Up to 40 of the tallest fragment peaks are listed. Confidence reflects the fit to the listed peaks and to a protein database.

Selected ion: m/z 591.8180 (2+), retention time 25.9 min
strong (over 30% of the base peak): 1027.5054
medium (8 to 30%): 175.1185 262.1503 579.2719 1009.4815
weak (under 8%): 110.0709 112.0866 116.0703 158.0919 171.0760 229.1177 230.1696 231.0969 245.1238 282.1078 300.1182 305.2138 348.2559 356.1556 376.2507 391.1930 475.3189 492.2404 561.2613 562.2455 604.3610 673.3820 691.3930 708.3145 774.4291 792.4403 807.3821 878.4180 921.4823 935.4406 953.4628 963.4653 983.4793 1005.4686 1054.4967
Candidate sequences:
1) (+304.21)-AVESTESR (99%)
Modifications: a TMTpro tag on the N-terminus
Theoretical neutral mass: 1181.6213 Da
Explained intensity: 43%
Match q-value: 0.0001
From protein: Double-stranded RNA-specific adenosine deaminase (Adar, Q99MU3)
Taxon: Mus musculus
Measured neutral mass: 1181.621 Da
Explained peaks:
112.0866  immonium R-NH3
158.0919  y1-NH3+
175.1185  y1+
229.1177  internal-VE
231.0969  internal-TE
245.1238  y2-NH3+
262.1503  y2+
305.2138  whole tag
348.2559  a1+
376.2507  b1+
391.1930  y3+
475.3189  b2+
492.2404  y4+
561.2613  y5-H2O+
562.2455  y5-NH3+
579.2719  y5+
604.3610  b3+
673.3820  b4-H2O+
691.3930  b4+
708.3145  y6+
774.4291  b5-H2O+
792.4403  b5+
807.3821  y7+
921.4823  b6+

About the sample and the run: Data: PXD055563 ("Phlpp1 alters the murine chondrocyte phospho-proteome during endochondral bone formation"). Taxon: Mus musculus. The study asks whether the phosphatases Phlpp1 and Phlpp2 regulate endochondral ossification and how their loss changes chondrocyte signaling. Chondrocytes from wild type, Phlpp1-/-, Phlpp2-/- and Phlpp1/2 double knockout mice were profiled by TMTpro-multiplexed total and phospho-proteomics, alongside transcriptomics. The protease here was trypsin. Note that the instrument was Orbitrap Fusion Lumos.